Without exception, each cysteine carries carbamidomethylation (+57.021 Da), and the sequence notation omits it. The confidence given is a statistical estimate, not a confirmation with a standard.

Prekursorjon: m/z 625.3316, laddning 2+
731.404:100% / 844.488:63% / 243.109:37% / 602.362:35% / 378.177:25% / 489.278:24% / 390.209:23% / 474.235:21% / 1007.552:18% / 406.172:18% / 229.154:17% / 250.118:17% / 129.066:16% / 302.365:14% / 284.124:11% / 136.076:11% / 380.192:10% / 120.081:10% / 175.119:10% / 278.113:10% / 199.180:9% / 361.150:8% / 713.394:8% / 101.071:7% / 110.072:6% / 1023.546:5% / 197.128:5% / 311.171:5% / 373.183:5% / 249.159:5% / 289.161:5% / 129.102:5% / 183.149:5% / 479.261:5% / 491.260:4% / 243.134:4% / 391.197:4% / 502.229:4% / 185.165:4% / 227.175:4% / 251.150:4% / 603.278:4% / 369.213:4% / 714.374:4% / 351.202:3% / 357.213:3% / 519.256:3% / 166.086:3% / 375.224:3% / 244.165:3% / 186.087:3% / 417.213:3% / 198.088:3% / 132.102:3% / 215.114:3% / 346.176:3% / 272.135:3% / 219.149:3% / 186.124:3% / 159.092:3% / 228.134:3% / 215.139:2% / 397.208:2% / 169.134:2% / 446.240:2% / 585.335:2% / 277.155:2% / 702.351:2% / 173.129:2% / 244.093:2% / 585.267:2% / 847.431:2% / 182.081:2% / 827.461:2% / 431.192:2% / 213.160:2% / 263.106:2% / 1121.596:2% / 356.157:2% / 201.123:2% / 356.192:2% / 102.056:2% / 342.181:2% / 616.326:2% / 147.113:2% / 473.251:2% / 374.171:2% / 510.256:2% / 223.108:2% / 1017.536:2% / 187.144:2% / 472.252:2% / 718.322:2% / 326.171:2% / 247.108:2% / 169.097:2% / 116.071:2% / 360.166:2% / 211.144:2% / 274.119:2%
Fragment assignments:
  101.071 a2+
  129.066 b2+
  136.076 imm. Y
  173.129 int(VT-CO)
  175.119 y1+
  185.165 int(LV-CO)
  186.087 int(AN)
  201.123 int(VT)
  213.160 int(LV)
  215.114 a3+
  215.139 int(IQ[Deamidated]-CO)
  243.109 b3+
  243.134 int(IQ[Deamidated])
  249.159 int(YI-CO)
  250.118 int(NY-CO)
  272.135 y2-NH3+
  277.155 int(YI)
  278.113 int(NY)
  289.161 y2+
  373.183 y3-NH3+
  378.177 a4+
  390.209 y3+
  391.197 int(NYI)
  406.172 b4+
  472.252 y4-NH3+
  489.278 y4+
  491.260 a5+
  502.229 b5-NH3+
  519.256 b5+
  585.335 y5-NH3+
  602.362 y5+
  616.326 parent-H2O++
  713.394 y6-H2O+
  714.374 y6-NH3+
  731.404 y6+
  827.461 y7-NH3+
  844.488 y7+
  1007.552 y8+
  1121.596 y9+
Putative peptide: GANYIQ[Deamidated]LVTNR, probability 99%
Modified residues: deamidation on Q6 | Theoretical neutral mass: 1248.6463 Da | Intensity explained: 67% | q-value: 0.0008 | Measured neutral mass: 1248.649 Da | Order not fixed by the main ion series: G1-A2

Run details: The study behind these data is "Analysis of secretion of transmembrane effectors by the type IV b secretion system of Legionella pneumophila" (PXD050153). organism=Legionella pneumophila. enzyme=trypsin. Acquired on Q Exactive with HCD.